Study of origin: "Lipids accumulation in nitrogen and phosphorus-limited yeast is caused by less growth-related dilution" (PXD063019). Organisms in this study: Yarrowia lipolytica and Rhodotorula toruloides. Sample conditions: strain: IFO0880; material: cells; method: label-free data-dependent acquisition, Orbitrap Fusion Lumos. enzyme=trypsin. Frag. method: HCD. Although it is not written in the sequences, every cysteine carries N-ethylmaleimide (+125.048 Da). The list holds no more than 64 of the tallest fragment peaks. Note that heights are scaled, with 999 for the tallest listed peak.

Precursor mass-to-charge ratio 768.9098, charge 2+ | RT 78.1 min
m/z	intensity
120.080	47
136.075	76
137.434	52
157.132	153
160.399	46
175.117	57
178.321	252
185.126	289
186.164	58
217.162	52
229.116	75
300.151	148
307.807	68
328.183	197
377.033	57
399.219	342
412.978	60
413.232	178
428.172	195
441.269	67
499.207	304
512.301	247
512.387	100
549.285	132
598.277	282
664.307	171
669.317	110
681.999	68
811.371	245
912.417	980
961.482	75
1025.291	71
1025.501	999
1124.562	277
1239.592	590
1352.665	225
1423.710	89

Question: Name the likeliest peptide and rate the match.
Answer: LAIDVITFDSSVEK (99%)

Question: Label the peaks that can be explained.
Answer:
549.285 → y5+
664.307 → y6+ +D
811.371 → y7+ +F
912.417 → y8+ +T
1025.501 → y9+ +I
1124.562 → y10+ +V
1239.592 → y11+ +D
1352.665 → y12+ +I
1423.710 → y13+ +A
185.126 → b2+ +LA
413.232 → b4+ +ID
512.301 → b5+ +V
157.132 → a2+
229.116 → internal ID
300.151 → internal AID
328.183 → internal IDV
399.219 → internal AIDV
120.080 → Imm-F

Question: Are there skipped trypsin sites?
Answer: No missed cleavages.

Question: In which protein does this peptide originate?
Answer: Structural maintenance of chromosomes protein (Rt10032_c03g1315, A0A511KAB6, Rhodotorula toruloides), residues 637 to 650 (shared; other genes: 3).

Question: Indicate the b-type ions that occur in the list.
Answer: b2, b4 and b5.